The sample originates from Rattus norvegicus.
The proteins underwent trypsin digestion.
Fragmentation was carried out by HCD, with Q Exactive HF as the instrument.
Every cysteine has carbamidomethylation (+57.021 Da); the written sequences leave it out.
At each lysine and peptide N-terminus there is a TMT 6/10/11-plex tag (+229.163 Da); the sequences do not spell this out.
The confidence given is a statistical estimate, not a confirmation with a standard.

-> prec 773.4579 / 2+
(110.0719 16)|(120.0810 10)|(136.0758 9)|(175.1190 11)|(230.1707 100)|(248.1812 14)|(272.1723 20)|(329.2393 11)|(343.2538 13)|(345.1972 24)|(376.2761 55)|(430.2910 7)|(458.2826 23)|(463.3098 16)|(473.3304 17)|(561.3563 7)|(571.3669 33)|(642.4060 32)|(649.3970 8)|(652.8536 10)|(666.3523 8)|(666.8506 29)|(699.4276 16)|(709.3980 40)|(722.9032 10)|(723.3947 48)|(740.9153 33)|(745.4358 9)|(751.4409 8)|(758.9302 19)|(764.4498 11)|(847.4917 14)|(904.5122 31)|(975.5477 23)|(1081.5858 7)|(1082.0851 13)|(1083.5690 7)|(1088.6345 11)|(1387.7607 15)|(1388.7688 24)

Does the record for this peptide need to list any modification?
No modifications to list.

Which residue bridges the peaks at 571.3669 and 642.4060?
Spacing 71.0391 -> alanine (A), residue mass 71.0371.

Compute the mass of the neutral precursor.
That works out to 1544.901 Da: (m/z − 1.00728) × 2.

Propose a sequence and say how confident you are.
DLLAGPTWSK (prob. 99%)

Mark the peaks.
376.2761 -> y1 | 463.3098 -> y2 | 847.4917 -> y5 | 904.5122 -> y6 | 975.5477 -> y7 | 1088.6345 -> y8 | 345.1972 -> b1 | 458.2826 -> b2 | 571.3669 -> b3 | 642.4060 -> b4 | 699.4276 -> b5 | 430.2910 -> a2 | 764.4498 -> precursor-H2O²⁺ | 230.1707 -> cleaved tag

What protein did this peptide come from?
tRNA endonuclease ANKZF1 (Ankzf1, Q66H85), residues 275 to 284 (shared; other genes: 1).

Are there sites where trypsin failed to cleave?
No, none.